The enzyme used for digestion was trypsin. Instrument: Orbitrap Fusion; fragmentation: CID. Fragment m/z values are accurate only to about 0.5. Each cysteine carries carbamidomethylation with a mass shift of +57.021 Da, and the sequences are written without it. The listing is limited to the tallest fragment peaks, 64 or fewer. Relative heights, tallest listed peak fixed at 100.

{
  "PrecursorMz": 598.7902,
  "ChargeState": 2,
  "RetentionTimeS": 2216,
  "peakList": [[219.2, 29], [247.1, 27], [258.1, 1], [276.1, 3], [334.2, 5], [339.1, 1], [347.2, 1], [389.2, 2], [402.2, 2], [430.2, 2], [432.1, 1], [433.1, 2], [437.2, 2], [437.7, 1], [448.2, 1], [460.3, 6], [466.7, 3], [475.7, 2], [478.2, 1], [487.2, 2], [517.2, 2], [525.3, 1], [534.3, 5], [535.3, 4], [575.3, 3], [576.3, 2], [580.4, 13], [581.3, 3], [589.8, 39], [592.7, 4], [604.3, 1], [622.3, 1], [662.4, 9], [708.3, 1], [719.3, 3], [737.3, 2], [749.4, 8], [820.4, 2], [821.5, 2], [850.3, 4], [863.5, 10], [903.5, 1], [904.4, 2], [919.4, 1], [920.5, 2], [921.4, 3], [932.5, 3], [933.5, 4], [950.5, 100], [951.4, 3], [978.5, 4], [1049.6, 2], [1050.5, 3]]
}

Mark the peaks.
276.1: y2 +EK | 389.2: y3 +L | 460.3: y4 +A | 575.3: y5 +D | 662.4: y6 +S | 749.4: y7 +S | 863.5: y8 +N | 950.5: y9 +S | 1049.6: y10 +V | 247.1: b2 +FV | 334.2: b3 +S | 535.3: b5 +NS | 622.3: b6 +S | 737.3: b7 +D | 921.4: b9 +AL | 1050.5: b10 +E | 932.5: y9-H2O | 933.5: y9-NH3 | 430.2: b4-H2O | 719.3: b7-H2O | 219.2: a2 | 589.8: p-H2O^2 | 576.3: y5 13C | 951.4: y9 13C

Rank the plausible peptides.
1. FVSNSSDALEK: very high, 99%

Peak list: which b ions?
b2, b3, b5, b6, b7, b9 and b10.